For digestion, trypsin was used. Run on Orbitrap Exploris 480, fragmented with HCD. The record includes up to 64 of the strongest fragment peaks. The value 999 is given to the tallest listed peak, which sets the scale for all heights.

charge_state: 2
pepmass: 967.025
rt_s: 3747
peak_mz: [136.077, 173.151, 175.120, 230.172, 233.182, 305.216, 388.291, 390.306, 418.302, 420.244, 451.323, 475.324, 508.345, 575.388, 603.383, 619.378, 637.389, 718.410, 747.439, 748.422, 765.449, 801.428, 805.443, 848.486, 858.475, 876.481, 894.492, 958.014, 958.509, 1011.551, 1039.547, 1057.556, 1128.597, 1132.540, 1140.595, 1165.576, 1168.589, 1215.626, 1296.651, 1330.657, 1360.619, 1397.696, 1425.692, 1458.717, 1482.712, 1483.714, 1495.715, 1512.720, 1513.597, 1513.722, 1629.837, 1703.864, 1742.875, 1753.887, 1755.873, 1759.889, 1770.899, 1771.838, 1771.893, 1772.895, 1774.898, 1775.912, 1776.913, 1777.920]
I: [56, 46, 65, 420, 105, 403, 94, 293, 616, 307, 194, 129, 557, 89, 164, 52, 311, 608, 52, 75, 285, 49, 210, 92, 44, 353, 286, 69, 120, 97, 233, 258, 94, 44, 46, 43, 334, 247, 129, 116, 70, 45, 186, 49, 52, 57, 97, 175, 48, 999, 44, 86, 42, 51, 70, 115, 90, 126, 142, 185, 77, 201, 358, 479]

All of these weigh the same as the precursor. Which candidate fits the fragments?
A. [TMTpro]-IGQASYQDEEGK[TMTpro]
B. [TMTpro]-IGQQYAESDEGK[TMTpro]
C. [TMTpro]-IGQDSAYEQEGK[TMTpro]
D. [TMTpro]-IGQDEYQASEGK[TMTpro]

C, namely [TMTpro]-IGQDSAYEQEGK[TMTpro]. Totals of matched b and y ions: 11 for A, 12 for B, 21 for C and 13 for D.

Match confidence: highly likely
Assigned peaks:
| m/z | ion |
|---|---|
| 451.323 | y1+ |
| 508.345 | y2+ |
| 637.389 | y3+ |
| 765.449 | y4+ |
| 894.492 | y5+ |
| 1057.556 | y6+ |
| 1128.597 | y7+ |
| 1215.626 | y8+ |
| 1330.657 | y9+ |
| 1458.717 | y10+ |
| 418.302 | b1+ |
| 475.324 | b2+ |
| 603.383 | b3+ |
| 718.410 | b4+ |
| 805.443 | b5+ |
| 876.481 | b6+ |
| 1039.547 | b7+ |
| 1168.589 | b8+ |
| 1296.651 | b9+ |
| 1425.692 | b10+ |
| 1482.712 | b11+ |
| 619.378 | y3-H2O+ |
| 747.439 | y4-H2O+ |
| 748.422 | y4-NH3+ |
| 858.475 | b6-H2O+ |
| 390.306 | a1+ |
| 575.388 | a3+ |
| 848.486 | a6+ |
| 1011.551 | a7+ |
| 1140.595 | a8+ |
| 1397.696 | a10+ |
| 958.014 | precursor-H2O++ |
| 958.509 | precursor-NH3++ |
| 136.077 | Imm-Y |
| 305.216 | whole tag |
| 1483.714 | b11+ iso1 |